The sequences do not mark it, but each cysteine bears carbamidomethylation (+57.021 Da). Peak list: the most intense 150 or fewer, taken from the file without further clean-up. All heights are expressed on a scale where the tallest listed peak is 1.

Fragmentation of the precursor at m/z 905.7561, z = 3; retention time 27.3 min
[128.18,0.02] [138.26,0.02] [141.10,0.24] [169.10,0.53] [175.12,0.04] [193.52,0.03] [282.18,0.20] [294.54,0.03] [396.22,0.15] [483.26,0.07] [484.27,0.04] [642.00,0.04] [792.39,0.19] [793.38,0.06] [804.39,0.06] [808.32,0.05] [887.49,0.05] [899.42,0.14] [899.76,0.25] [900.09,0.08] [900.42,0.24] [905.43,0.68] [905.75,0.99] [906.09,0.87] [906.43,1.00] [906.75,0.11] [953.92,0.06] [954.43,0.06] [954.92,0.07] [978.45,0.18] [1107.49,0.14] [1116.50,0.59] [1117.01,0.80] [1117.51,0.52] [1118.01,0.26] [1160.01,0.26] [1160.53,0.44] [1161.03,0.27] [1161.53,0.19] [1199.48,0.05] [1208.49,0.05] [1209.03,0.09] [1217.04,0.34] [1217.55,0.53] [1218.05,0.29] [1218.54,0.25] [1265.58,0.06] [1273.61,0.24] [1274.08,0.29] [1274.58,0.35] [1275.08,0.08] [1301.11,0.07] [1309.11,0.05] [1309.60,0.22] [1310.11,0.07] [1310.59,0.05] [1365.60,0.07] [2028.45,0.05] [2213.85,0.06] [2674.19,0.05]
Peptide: PALNSPVERPSSDQEEGETSAQTER via the M+1 peak
Match confidence: strong
Calculated monoisotopic mass: 2713.2427 Da | Backbone bonds with an ion: 10 of 24 | From protein: E3 ubiquitin-protein ligase AMFR (AMFR, Q9UKV5) | Location: 512-536 | Protein's organism: Homo sapiens | Measured neutral mass: 2714.246 Da (M+1 peak)
Peak assignments:
  141.10 a2
  169.10 b2
  175.12 y1
  282.18 b3
  396.22 b4
  483.26 b5
  792.39 y7
  793.38 y7 M+1
  804.39 b15++
  899.42 p-H2O+++
  953.92 y17++
  978.45 y9
  1107.49 y10
  1116.50 y20++
  1117.01 y20++ M+1
  1117.51 y20++ M+2
  1118.01 y20++ M+3
  1160.01 y21++
  1217.04 y22++
  1217.55 y22++ M+1
  1218.05 y22++ M+2
  1309.11 y24++
  1309.60 y24++ M+1
  1310.11 y24++ M+2

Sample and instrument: Taxonomy: Homo sapiens. Digestion: trypsin. Spectra were acquired by HCD fragmentation.